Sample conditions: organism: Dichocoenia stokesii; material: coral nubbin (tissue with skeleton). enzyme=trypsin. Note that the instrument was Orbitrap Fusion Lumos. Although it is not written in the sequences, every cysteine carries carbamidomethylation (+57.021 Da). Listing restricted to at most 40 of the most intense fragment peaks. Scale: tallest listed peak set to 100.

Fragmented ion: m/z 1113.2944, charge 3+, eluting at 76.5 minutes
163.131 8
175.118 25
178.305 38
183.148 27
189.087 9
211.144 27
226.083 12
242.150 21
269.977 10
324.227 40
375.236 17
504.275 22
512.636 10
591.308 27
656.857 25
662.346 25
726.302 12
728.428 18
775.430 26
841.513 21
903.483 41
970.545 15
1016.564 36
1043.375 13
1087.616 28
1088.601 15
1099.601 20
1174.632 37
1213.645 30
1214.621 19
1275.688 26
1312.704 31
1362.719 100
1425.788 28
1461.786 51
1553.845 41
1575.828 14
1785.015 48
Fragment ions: 175.12 y1; 375.24 y3; 504.28 y4; 591.31 y5; 662.35 y6; 775.43 y7; 903.48 y8; 1016.56 y9; 1087.62 y10; 1174.63 y11; 1275.69 y12; 1362.72 y13; 1461.79 y14; 1785.02 y17; 728.43 b7; 841.51 b8; 970.55 b9; 1099.60 b10; 1213.65 b11; 1312.70 b12; 656.86 b12²⁺; 1425.79 b13; 1553.85 b14; 242.15 b5-H2O²⁺; 183.15 PL-CO internal; 189.09 ST internal; 211.14 PL internal; 324.23 PLL internal
Interpretation: KGTITNILEENVLQPLLVSTSAIQLASETVR (99%)
Modifications: none | Elemental formula: C146H253N39O49 | Calculated monoisotopic mass: 3336.8504 Da | Cleavages seen: 21 of 30 | Neutral mass: 3336.861 Da